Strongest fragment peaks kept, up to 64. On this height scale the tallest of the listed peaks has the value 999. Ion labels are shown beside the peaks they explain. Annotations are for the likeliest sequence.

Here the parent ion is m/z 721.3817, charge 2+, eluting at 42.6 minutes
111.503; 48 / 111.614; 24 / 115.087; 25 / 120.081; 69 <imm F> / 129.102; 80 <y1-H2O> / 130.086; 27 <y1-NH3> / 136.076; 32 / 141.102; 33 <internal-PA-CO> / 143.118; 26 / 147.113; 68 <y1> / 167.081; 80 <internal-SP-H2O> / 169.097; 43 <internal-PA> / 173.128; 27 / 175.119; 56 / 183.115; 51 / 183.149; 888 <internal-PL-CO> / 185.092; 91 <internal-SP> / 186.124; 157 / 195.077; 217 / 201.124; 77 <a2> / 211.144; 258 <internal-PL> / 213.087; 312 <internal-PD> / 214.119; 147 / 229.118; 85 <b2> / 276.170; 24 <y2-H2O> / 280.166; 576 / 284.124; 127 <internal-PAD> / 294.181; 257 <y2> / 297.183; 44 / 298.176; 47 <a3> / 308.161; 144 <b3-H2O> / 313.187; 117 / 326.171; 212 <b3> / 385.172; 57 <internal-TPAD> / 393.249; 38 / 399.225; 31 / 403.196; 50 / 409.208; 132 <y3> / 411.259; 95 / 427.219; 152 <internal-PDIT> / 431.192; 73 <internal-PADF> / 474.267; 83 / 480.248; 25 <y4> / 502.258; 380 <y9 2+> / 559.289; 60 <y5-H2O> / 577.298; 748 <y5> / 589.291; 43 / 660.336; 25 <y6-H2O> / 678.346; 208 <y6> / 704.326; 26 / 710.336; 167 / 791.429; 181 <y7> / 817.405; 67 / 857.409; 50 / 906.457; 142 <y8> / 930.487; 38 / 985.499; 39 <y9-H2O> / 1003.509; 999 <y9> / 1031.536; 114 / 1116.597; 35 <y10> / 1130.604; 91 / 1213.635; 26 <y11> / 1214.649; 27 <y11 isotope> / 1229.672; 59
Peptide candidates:
* [Formyl]-ISPLPDITPADFK - favoured, 65%
* IS[Formyl]PLPDITPADFK - outside chance, 20%
Neutral mass: 1440.749 Da

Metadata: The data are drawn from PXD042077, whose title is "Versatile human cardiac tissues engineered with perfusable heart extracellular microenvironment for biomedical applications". The sample analysed here came from Sus scrofa domesticus. Conditions of this sample: material: decellularized heart extracellular matrix hydrogel. The proteins were cleaved with trypsin. The instrument in this experiment was Q Exactive HF; ions were fragmented by HCD.